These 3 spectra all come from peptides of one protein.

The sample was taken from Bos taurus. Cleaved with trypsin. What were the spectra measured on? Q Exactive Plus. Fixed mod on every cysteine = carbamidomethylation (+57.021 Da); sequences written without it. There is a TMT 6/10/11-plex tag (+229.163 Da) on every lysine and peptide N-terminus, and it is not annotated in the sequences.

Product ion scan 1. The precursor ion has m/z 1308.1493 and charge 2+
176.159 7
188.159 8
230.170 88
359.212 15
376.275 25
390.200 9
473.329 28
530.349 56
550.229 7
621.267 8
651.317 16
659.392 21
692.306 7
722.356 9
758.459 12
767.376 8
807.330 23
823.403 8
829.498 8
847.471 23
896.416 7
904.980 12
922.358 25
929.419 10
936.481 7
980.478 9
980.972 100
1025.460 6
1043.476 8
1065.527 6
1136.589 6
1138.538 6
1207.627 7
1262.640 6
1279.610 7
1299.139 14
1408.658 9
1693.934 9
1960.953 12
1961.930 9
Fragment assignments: 376.275 -> y1 +K; 473.329 -> y2 +P; 530.349 -> y3 +G; 659.392 -> y4 +E; 758.459 -> y5 +V; 829.498 -> y6 +A; 1136.589 -> y8 +CF; 1207.627 -> y9 +A; 1693.934 -> y11 +KE; 847.471 -> y11^2; 904.980 -> y12^2 +D; 390.200 -> b1 +C; 550.229 -> b2 +C; 621.267 -> b3 +A; 692.306 -> b4 +A; 807.330 -> b5 +D; 922.358 -> b6 +D; 1279.610 -> b7 +K; 1408.658 -> b8 +E; 929.419 -> b12^2; 1043.476 -> b14^2 +VE; 1299.139 -> precursor-H2O^2; 230.170 -> cleaved tag
Best match: CCAADDKEACFAVEGPK, probability 0.99

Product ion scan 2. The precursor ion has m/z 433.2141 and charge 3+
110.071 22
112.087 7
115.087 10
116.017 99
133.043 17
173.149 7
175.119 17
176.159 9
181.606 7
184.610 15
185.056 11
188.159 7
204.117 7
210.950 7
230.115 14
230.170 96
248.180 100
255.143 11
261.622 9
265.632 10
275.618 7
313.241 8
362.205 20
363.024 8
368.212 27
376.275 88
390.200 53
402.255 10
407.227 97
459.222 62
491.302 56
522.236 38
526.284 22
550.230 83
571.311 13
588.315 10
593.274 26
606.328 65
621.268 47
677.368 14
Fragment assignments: 376.275 -> y1 +K; 491.302 -> y2 +D; 606.328 -> y3 +D; 677.368 -> y4 +A; 390.200 -> b1 +C; 550.230 -> b2 +C; 621.268 -> b3 +A; 588.315 -> y3-H2O; 362.205 -> a1; 522.236 -> a2; 593.274 -> a3; 133.043 -> imm C(cam); 230.170 -> cleaved tag
Best match: CCAADDK, probability 0.99

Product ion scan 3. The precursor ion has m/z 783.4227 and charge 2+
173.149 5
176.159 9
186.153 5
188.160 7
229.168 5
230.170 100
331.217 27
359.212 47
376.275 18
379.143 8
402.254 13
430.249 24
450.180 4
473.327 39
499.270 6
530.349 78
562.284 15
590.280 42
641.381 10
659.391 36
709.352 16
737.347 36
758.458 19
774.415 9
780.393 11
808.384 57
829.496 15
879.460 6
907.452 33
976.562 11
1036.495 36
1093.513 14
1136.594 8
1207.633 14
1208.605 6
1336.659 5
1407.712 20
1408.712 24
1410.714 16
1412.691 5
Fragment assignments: 376.275 -> y1 +K; 473.327 -> y2 +P; 530.349 -> y3 +G; 659.391 -> y4 +E; 758.458 -> y5 +V; 829.496 -> y6 +A; 976.562 -> y7 +F; 1136.594 -> y8 +C; 1207.633 -> y9 +A; 359.212 -> b1 +E; 430.249 -> b2 +A; 590.280 -> b3 +C; 737.347 -> b4 +F; 808.384 -> b5 +A; 907.452 -> b6 +V; 1036.495 -> b7 +E; 1093.513 -> b8 +G; 641.381 -> y4-H2O; 331.217 -> a1; 402.254 -> a2; 562.284 -> a3; 709.352 -> a4; 780.393 -> a5; 879.460 -> a6; 774.415 -> precursor-H2O^2; 379.143 -> int. ACF; 450.180 -> int. ACFA; 230.170 -> cleaved tag
Best match: EACFAVEGPK, probability 0.99

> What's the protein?
Albumin (ALB, P02769).

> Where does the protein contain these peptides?
CCAADDK (581-587), CCAADDKEACFAVEGPK (581-597), EACFAVEGPK (588-597).

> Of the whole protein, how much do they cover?
Coverage = 17/607 residues = 3%.